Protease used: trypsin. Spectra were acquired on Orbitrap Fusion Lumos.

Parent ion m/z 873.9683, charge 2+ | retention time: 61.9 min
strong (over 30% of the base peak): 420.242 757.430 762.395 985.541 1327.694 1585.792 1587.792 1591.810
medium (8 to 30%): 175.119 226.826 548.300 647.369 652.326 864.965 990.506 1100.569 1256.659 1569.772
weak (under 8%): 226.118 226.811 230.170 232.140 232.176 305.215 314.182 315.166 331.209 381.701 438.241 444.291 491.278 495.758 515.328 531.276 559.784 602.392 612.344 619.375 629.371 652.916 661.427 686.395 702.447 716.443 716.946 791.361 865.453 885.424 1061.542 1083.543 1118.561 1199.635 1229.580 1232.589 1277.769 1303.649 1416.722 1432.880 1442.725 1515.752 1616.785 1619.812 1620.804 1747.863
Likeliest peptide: [TMTpro]-DAGVDIDAGNALVGR (99%)
Mods: a TMTpro tag on the N-terminus
Precursor error: -0.7 ppm
Matched intensity: 56%
Bond coverage: 13 of 14
Observed mass: 1745.922 Da
Order not fixed by the main ion series: I6-D7
What each peak is:
175.119: y1
232.140: y2
305.215: tag ion
314.182: y3-NH3
331.209: y3
420.242: b1
444.291: y4
491.278: b2
515.328: y5
548.300: b3
612.344: y6-NH3
619.375: a4
629.371: y6
647.369: b4
686.395: y7
757.430: y8
762.395: b5
864.965: precursor-H2O++
865.453: precursor-NH3++
985.541: y10
990.506: b7
1061.542: b8
1083.543: y11-NH3
1100.569: y11
1118.561: b9
1199.635: y12
1256.659: y13
1303.649: b11
1327.694: y14
1416.722: b12